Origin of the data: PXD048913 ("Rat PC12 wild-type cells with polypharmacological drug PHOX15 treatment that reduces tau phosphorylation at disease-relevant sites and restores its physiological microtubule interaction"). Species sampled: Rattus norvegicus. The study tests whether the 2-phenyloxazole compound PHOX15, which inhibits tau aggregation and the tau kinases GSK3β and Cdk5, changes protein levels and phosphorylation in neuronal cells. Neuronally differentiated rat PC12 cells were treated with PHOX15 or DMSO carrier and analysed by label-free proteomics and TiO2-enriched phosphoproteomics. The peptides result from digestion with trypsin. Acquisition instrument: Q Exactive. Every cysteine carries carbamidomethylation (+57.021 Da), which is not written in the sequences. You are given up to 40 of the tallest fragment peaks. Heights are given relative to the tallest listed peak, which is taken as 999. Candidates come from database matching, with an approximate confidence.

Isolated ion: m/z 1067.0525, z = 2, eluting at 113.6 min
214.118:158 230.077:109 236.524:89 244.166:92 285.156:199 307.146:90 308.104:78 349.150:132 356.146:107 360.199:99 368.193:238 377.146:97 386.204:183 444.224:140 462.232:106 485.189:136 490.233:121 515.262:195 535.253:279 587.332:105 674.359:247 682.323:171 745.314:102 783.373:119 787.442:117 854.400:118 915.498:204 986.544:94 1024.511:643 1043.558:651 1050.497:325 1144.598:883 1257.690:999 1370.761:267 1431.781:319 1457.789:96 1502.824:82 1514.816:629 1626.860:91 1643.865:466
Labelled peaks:
360.20 → y3 +NAR
587.33 → y5 +QV
674.36 → y6 +S
787.44 → y7 +L
915.50 → y8 +Q
986.54 → y9 +A
1043.56 → y10 +G
1144.60 → y11 +T
1257.69 → y12 +I
1370.76 → y13 +I
1457.79 → y14 +S
1514.82 → y15 +G
1643.87 → y16 +E
230.08 → b3 +GGD
377.15 → b4 +F
490.23 → b5 +L
1626.86 → y16-NH3
745.31 → b8-H2O
349.15 → a4
462.23 → a5
214.12 → VN internal
285.16 → VNA internal
Likeliest peptide: GGDFLEGSIITGAQLSQVNAR
Est. probability: 99%
Calculated mass: 2132.0862 Da | Cleavages seen: 15 of 20 | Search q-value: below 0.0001 | Organism: Rattus norvegicus | Precursor neutral mass: 2132.090 Da